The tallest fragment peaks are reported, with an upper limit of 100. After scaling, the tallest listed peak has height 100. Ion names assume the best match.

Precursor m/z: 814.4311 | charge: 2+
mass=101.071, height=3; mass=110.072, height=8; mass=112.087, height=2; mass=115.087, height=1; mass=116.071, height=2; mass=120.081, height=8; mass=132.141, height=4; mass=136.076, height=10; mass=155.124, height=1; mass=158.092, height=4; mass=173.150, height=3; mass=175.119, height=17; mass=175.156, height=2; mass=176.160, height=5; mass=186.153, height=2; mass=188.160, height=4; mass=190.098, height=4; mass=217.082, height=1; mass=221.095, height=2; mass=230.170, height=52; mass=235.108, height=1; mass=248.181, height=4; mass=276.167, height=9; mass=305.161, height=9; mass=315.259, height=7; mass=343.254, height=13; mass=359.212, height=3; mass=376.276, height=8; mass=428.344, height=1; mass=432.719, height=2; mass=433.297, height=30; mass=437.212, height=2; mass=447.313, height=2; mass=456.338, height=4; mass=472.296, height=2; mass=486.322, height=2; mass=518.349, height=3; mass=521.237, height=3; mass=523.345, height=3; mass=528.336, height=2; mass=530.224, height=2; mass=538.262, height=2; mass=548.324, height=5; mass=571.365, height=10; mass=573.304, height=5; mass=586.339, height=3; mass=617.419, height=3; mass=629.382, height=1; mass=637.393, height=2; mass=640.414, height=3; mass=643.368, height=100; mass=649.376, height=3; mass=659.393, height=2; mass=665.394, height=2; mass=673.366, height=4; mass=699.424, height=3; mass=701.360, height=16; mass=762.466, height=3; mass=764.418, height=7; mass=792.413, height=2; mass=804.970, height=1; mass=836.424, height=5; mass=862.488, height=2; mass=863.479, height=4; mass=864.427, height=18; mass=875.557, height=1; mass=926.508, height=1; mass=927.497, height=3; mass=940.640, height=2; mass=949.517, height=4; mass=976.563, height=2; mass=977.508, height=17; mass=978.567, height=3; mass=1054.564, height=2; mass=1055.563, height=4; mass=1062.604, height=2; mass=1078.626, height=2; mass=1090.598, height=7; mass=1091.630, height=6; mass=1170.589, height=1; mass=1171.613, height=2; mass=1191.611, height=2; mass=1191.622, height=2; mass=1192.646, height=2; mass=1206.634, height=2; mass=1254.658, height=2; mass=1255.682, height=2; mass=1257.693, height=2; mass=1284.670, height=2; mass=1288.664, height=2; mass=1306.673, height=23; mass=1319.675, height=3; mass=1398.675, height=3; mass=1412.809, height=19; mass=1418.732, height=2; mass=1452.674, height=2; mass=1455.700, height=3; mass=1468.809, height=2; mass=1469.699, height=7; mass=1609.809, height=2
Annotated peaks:
- 175.119: y(1) +R
- 437.212: y(3) +DF
- 538.262: y(4) +T
- 764.418: y(6) +LI
- 927.497: y(7) +Y
- 1055.563: y(8) +Q
- 573.304: b(2) +(tmt)-DK(succ)
- 701.360: b(3) +Q
- 864.427: b(4) +Y
- 977.508: b(5) +L
- 1090.598: b(6) +I
- 1191.622: b(7) +T
- 1306.673: b(8) +D
- 158.092: y(1)-NH3
- 305.161: y(2)-NH3
- 521.237: y(4)-NH3
- 1288.664: b(8)-H2O
- 673.366: a(3)
- 949.517: a(5)
- 1062.604: a(6)
- 101.071: imm. Q
- 112.087: imm. R-NH3
- 120.081: imm. F
- 136.076: imm. Y
- 230.170: whole tag
Rank 1: (tmt)-DK(succ)QYLITDFR - very likely
Modified residues: a TMT 6/10/11-plex tag on the N-terminus and succinylation on K2 | Molecular formula: C71[13C]4H115N16[15N]O23 | Theoretical neutral mass: 1626.8456 Da | Precursor error: +1.2 ppm | Intensity explained: 38% | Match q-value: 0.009 | Residues the ladder does not order: D1-K2

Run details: The material is from Staphylococcus aureus. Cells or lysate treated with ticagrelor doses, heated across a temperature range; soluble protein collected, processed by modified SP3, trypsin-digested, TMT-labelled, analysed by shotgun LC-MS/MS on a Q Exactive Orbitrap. Sample conditions: tmt mix: ticagrelor doses and temperatures (2D thermal proteome profiling). The protease here was trypsin. Acquisition instrument: Q Exactive.